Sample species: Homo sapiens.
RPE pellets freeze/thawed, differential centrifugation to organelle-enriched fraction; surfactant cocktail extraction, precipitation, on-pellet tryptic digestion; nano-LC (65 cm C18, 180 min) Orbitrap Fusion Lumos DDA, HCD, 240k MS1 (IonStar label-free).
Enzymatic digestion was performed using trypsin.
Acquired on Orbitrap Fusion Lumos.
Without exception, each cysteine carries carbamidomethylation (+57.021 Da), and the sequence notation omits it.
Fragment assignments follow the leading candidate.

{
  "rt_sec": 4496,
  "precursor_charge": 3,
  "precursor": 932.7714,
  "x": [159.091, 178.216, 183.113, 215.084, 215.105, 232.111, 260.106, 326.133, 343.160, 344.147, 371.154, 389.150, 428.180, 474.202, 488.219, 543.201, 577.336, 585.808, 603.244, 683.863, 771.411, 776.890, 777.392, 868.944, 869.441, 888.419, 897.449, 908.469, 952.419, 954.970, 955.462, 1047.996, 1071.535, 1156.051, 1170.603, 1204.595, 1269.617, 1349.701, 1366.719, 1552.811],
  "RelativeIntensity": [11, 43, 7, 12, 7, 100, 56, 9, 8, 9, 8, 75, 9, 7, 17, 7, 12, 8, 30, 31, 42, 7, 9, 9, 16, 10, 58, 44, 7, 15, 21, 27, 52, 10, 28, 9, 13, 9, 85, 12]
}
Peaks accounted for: 577.336 y5 | 771.411 y7 | 908.469 y8 | 1071.535 y9 | 1170.603 y10 | 585.808 y10^2 | 1366.719 y12 | 683.863 y12^2 | 1552.811 y14 | 776.890 y14^2 | 868.944 y16^2 | 897.449 y17^2 | 954.970 y18^2 | 1047.996 y19^2 | 1204.595 y22^2 | 260.106 b2 | 389.150 b3 | 488.219 b4 | 603.244 b5 | 1349.701 y12-NH3 | 232.111 a2 | 215.105 VD internal | 326.133 EVD-H2O internal | 344.147 EVD internal | 371.154 PSGE internal | 159.091 W immonium | 777.392 y14^2 M+1 | 869.441 y16^2 M+1
Suggested sequence: CVEVDVWDGPSGEPVVYHGHTLTSR
Probability: 0.99
Could also be: none found
Monoisotopic mass: 2795.2973 Da; Mass error: -1.8 ppm; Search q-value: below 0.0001; Protein: 1-phosphatidylinositol 4,5-bisphosphate phosphodiesterase delta-4 (PLCD4, Q9BRC7); Neutral mass: 2795.292 Da